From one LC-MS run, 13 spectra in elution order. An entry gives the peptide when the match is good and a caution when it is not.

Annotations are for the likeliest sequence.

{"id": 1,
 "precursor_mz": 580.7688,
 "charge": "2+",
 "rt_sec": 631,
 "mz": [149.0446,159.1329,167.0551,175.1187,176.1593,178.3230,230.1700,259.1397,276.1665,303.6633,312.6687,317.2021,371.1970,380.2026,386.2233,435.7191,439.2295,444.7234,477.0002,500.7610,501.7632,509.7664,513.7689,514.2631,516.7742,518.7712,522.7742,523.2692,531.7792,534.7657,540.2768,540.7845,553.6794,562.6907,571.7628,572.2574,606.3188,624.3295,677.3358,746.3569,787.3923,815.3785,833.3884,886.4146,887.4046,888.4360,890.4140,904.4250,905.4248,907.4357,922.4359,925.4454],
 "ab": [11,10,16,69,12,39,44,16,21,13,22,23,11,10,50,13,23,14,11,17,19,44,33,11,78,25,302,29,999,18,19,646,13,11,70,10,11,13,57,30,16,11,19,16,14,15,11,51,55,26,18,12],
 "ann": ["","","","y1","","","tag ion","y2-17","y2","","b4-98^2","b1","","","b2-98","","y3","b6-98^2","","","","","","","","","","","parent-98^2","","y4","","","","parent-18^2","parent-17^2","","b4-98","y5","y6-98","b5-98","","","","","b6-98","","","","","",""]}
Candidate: (+229.16)-SS(+79.97)HTYTR, probability 95%

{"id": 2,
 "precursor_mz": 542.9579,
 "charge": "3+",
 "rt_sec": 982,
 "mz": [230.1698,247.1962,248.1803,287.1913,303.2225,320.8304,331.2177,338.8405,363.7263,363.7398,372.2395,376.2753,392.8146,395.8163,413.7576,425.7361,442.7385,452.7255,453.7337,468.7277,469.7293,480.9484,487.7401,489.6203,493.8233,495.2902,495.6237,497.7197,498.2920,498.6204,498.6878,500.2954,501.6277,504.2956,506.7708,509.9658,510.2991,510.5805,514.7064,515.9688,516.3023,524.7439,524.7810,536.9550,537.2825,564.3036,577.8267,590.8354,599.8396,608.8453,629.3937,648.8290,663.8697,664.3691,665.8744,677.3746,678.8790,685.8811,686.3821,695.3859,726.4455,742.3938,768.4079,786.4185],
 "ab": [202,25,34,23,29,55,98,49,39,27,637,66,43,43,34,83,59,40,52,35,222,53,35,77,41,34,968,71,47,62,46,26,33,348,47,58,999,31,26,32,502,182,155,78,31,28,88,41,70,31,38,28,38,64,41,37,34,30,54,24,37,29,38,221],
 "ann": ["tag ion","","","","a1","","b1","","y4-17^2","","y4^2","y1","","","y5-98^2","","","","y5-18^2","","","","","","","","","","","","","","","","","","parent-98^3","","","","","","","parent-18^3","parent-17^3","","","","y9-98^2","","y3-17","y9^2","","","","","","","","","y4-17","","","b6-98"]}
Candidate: (+229.16)-TPSSTT(+79.97)PNRK(+229.16), probability 70% or (+229.16)-TPSS(+79.97)TTPNRK(+229.16), probability 5% or (+229.16)-TPS(+79.97)STTPNRK(+229.16), probability 5%
The doubt is over which residue is modified.

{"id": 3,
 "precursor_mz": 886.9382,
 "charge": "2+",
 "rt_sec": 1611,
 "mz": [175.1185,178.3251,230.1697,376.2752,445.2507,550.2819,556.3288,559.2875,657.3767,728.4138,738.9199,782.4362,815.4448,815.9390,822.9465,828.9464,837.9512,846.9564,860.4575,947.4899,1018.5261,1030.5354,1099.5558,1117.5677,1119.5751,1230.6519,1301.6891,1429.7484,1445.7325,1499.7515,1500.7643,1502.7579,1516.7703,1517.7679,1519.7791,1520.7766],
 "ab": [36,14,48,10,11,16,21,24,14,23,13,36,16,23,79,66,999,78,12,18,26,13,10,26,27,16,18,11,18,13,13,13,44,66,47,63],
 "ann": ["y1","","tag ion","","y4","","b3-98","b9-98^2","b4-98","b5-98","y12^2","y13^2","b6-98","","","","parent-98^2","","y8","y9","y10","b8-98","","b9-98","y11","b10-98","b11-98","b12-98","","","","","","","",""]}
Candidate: (+42.01)-S(+79.97)SK(+229.16)TASTNSIAQAR, probability 90% or (+42.01)-SS(+79.97)K(+229.16)TASTNSIAQAR, probability 5%
The doubt is over which residue is modified.

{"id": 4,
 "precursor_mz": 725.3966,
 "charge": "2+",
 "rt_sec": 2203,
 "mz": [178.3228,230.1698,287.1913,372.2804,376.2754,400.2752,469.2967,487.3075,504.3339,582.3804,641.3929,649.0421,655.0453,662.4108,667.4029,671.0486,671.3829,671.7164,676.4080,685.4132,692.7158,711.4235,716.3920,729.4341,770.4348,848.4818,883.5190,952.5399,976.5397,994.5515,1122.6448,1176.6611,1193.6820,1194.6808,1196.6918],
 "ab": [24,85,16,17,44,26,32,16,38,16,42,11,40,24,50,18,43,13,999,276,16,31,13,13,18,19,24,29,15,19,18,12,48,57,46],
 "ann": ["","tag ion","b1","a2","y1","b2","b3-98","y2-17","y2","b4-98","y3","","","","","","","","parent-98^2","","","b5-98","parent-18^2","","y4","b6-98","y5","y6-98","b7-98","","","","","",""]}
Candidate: (+229.16)-GLS(+79.97)LEHQK(+229.16), probability 99%

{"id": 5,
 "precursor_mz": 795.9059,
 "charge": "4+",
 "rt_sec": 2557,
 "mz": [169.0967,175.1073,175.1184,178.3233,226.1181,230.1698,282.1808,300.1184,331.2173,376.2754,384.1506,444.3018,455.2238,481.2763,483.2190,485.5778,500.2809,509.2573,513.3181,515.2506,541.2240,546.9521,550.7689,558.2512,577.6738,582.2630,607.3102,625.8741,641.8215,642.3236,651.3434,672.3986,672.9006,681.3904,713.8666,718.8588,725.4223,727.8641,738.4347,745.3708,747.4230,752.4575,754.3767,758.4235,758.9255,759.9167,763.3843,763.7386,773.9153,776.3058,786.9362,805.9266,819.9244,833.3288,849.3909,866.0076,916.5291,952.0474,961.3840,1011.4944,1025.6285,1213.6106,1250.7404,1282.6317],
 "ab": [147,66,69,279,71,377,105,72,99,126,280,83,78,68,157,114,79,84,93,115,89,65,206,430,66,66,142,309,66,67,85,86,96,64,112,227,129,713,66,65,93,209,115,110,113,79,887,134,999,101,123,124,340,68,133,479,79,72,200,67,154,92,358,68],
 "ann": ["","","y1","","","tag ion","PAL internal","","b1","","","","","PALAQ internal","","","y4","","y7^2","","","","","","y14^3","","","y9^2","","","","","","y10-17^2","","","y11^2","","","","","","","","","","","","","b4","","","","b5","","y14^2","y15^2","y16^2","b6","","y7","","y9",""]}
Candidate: (+229.16)-TSDY(+79.97)GQSETATPALAQPQPAK(+229.16)PVER, probability 95%

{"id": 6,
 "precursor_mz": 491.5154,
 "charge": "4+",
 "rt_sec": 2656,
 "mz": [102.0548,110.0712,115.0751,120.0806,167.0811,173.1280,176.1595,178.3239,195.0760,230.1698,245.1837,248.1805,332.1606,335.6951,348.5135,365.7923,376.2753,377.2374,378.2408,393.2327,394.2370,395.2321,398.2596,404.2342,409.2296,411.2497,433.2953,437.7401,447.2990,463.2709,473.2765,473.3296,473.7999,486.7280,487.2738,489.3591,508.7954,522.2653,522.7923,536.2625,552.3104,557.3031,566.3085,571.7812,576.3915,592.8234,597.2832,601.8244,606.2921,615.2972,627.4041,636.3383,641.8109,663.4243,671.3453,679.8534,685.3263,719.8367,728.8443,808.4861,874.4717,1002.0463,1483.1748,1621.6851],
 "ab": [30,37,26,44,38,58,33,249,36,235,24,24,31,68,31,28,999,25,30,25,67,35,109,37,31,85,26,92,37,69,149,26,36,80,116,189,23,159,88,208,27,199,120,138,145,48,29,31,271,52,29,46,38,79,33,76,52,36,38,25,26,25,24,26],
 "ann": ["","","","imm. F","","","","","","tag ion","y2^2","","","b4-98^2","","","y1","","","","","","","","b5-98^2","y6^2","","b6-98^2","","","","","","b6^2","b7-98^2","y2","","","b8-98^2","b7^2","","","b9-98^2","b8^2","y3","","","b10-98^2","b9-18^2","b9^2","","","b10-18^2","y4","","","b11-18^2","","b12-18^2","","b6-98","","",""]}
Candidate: (+229.16)-RSQS(+79.97)FGVASASSIK(+229.16), probability 80% or (+229.16)-RS(+79.97)QSFGVASASSIK(+229.16), probability 20%
The doubt is over which residue is modified.

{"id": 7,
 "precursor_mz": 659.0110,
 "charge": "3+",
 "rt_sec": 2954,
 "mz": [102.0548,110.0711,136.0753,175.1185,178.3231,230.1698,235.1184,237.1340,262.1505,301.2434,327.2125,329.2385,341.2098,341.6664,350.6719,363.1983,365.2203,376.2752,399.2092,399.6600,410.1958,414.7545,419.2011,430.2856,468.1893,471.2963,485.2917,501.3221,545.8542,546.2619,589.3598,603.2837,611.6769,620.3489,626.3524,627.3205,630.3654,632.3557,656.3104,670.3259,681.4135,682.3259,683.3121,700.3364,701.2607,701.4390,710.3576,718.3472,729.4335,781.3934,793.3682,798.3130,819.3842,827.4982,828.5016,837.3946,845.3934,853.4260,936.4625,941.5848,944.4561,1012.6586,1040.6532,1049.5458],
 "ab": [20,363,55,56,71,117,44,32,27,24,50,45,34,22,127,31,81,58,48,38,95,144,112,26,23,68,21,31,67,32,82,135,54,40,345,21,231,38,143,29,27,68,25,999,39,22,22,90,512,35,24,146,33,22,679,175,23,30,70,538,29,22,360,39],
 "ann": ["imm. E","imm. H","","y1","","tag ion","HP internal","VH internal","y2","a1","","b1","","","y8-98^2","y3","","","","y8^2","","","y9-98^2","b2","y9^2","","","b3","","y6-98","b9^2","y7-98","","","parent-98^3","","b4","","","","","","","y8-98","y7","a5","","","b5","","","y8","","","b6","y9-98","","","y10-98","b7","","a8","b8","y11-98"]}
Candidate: (+229.16)-VTAEVVLVHPGGGS(+79.97)TSR, probability 95%

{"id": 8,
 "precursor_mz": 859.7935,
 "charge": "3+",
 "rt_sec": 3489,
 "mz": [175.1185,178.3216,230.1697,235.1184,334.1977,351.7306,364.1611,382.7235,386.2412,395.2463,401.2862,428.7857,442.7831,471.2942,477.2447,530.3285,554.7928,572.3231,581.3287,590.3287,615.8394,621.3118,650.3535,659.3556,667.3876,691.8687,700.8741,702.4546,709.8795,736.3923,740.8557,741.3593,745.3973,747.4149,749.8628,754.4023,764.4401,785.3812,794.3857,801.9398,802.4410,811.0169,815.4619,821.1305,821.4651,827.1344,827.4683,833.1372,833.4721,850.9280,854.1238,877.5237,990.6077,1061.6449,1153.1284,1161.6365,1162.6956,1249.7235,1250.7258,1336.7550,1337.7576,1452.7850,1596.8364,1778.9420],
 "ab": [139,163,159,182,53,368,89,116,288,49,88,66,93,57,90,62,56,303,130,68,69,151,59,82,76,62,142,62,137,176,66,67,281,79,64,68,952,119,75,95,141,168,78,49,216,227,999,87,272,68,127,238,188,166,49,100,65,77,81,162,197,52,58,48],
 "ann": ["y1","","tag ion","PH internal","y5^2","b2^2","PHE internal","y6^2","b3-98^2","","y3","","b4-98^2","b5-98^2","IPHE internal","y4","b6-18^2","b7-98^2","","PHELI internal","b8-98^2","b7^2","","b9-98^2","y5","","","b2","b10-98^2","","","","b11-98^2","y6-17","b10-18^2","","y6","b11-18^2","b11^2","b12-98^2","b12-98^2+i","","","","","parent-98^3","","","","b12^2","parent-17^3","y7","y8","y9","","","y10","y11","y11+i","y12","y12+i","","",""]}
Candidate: (+229.16)-K(+229.16)DS(+79.97)LGSDSSTAIIPHELIR, probability 99%

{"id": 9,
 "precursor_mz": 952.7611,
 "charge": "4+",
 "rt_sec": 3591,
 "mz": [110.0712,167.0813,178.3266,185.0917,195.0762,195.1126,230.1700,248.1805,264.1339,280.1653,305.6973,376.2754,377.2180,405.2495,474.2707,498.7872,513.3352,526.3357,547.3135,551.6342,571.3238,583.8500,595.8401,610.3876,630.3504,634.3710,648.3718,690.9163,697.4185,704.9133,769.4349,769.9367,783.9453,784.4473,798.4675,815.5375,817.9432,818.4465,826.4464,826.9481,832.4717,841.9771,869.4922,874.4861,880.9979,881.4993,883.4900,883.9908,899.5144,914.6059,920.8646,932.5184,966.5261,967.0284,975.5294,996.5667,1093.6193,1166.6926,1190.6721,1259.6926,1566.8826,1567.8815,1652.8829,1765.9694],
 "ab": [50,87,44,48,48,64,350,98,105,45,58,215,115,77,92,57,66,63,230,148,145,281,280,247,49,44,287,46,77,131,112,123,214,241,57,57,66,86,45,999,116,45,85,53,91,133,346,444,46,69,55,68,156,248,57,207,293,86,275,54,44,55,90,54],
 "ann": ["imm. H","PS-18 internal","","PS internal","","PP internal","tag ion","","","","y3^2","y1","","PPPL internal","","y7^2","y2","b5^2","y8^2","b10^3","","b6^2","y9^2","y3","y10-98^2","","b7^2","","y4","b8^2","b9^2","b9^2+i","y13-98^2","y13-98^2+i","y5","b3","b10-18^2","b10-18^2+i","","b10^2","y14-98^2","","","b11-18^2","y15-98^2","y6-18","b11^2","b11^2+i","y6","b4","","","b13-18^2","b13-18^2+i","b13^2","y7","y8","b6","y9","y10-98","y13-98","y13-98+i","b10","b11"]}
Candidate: (+229.16)-VK(+229.16)EVHDELEDLPSPPPPLS(+79.97)PPPTTSPHK(+229.16), probability 99%

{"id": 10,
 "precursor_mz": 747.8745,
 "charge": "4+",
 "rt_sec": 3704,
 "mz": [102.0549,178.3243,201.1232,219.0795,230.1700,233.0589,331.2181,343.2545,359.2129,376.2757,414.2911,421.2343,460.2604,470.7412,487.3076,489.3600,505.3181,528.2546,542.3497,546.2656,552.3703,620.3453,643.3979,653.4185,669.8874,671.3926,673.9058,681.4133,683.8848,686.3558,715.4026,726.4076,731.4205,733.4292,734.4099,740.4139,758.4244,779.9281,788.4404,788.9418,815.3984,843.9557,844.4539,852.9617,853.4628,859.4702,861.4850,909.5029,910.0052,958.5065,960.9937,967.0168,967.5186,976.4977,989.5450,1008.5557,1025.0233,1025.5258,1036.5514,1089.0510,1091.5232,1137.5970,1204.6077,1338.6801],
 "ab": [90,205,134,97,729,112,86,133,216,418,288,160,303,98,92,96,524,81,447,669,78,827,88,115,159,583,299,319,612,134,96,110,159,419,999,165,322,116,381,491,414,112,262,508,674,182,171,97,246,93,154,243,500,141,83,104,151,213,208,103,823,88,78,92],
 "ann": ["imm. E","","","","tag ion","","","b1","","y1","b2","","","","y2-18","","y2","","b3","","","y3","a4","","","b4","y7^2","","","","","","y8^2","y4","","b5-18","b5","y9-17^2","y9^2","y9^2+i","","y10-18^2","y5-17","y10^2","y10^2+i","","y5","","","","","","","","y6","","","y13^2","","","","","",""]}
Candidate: (+229.16)-LAQEST(+79.97)MDVENDK(+229.16)QQLDEK(+229.16), probability 85% or (+229.16)-LAQES(+79.97)TMDVENDK(+229.16)QQLDEK(+229.16), probability 15%
The doubt is over which residue is modified.

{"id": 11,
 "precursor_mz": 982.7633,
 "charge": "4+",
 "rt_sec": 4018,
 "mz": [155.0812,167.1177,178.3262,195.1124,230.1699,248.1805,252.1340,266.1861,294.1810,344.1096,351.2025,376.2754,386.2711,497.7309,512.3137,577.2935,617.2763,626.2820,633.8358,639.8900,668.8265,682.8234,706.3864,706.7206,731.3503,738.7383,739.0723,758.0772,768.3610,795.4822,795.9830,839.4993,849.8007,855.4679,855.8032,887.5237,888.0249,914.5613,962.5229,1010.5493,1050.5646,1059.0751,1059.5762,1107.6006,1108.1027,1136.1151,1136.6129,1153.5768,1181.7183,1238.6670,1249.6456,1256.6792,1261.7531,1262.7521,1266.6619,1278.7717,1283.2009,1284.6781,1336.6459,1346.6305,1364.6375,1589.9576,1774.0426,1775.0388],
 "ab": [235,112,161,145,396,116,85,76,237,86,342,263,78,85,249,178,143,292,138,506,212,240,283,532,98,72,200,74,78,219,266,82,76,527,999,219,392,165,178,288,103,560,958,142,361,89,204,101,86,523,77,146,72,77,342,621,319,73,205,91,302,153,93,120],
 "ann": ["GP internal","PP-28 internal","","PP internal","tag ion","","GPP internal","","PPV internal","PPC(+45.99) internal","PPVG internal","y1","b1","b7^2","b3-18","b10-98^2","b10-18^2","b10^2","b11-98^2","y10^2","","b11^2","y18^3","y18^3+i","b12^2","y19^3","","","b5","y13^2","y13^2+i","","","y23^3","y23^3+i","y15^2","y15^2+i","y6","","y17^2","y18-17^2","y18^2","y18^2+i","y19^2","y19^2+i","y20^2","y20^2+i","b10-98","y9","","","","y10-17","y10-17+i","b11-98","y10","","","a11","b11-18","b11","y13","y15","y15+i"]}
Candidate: (+229.16)-RGSGT(+79.97)PEAEGLPPVGPPPC(+45.99)PSPTLPGPLPTPSRK(+229.16), probability 80% or (+229.16)-RGS(+79.97)GTPEAEGLPPVGPPPC(+45.99)PSPTLPGPLPTPSRK(+229.16), probability 20%
The doubt is over which residue is modified.

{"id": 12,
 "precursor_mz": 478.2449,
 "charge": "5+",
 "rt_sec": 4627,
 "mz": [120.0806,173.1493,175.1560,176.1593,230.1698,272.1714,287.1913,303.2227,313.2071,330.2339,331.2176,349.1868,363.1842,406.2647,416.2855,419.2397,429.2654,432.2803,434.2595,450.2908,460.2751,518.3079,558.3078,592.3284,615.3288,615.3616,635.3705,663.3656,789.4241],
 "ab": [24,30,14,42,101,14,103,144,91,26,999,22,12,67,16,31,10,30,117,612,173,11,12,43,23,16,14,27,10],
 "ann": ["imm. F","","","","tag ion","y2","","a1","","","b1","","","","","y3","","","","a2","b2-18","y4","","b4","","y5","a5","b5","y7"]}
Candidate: (+229.16)-TFGGAPGFSLGS(+79.97)PLSSPVFPR, probability 70% or (+229.16)-TFGGAPGFS(+79.97)LGSPLSSPVFPR, probability 15%
The doubt is over which residue is modified.

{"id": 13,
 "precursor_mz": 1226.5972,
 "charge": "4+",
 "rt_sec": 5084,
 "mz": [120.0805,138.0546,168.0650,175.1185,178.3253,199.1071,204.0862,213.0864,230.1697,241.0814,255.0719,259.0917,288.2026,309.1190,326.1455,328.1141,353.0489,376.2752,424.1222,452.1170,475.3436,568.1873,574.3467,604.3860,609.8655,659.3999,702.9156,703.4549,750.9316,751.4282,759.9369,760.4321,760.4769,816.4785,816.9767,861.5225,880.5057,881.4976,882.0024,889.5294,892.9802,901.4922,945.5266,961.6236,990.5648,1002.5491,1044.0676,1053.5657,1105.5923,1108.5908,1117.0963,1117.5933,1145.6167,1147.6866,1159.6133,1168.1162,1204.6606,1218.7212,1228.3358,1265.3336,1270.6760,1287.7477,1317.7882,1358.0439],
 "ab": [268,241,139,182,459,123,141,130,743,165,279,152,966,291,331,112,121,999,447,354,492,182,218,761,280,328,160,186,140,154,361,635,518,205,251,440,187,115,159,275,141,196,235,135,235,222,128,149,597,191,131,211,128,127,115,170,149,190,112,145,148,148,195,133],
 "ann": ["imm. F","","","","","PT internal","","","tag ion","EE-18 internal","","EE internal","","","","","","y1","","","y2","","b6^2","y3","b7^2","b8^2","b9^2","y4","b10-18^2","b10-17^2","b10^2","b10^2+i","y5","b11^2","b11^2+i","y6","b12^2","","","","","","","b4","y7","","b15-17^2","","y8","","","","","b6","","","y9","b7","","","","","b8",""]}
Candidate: (+229.16)-FK(+229.16)VQGEAVSNIQENTQT(+79.97)PTVQEESEEEEVDETGVEVK(+229.16), probability 45% or (+229.16)-FK(+229.16)VQGEAVSNIQENTQTPTVQEES(+79.97)EEEEVDETGVEVK(+229.16), probability 20% or (+229.16)-FK(+229.16)VQGEAVSNIQENT(+79.97)QTPTVQEESEEEEVDETGVEVK(+229.16), probability 15% or (+229.16)-FK(+229.16)VQGEAVSNIQENTQTPT(+79.97)VQEESEEEEVDETGVEVK(+229.16), probability 10%
The doubt is over which residue is modified.

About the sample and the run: Taxonomy: Mus musculus. Cleaved with trypsin. What were the spectra measured on? Orbitrap Fusion Lumos.